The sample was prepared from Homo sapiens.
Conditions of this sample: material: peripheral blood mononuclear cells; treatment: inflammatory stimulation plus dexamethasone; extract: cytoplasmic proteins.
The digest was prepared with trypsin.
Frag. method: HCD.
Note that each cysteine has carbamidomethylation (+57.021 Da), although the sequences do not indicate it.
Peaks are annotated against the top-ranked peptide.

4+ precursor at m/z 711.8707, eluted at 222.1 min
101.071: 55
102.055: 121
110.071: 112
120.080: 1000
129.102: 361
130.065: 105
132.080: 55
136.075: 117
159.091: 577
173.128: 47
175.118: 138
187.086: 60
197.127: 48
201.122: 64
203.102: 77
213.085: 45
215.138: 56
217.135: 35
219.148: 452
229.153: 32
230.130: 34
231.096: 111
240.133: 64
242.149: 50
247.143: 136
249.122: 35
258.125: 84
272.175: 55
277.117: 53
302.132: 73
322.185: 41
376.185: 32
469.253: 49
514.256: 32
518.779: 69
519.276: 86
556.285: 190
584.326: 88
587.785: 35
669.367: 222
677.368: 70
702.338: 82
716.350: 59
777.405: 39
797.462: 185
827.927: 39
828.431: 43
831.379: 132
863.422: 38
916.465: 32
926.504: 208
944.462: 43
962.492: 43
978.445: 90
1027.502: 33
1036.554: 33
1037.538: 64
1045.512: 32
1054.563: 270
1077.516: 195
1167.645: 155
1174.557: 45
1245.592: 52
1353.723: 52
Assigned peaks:
  175.118 y1
  322.185 y2
  469.253 y3
  556.285 y4
  669.367 y5
  797.462 y6
  926.504 y7
  1054.563 y8
  1167.645 y9
  584.326 y9^2+
  1353.723 y10
  677.368 y10^2+
  777.405 y12^2+
  827.927 y13^2+
  247.143 b2
  376.185 b3
  962.492 b8
  1077.516 b9
  1036.554 y8-H2O
  1037.538 y8-NH3
  518.779 y8-H2O^2+
  519.276 y8-NH3^2+
  702.338 b12-NH3^2+
  219.148 a2
  173.128 int(LS-CO)
  197.127 int(LT-H2O)
  201.122 int(LS)
  203.102 int(TT)
  213.085 int(TE-H2O)
  215.138 int(LT)
  231.096 int(TE)
  242.149 int(LQ)
  249.122 int(FE-CO)
  258.125 int(AW)
  277.117 int(FE)
  302.132 int(TEA)
  101.071 Imm-Q
  102.055 Imm-E
  120.080 Imm-F
  159.091 Imm-W
  828.431 y13^2+ isotope
Sequence: VFEIRTTDDLTEAWLQEKLSFFR, 0.99
Chemical formula: C131H198N32O39 | Explained intensity: 77% | From protein: Glia maturation factor gamma (GMFG, O60234) | Position in protein: 120-142 | Organism: Homo sapiens | Order not fixed by the main ion series: V1-F2, I4-D8, E12-A13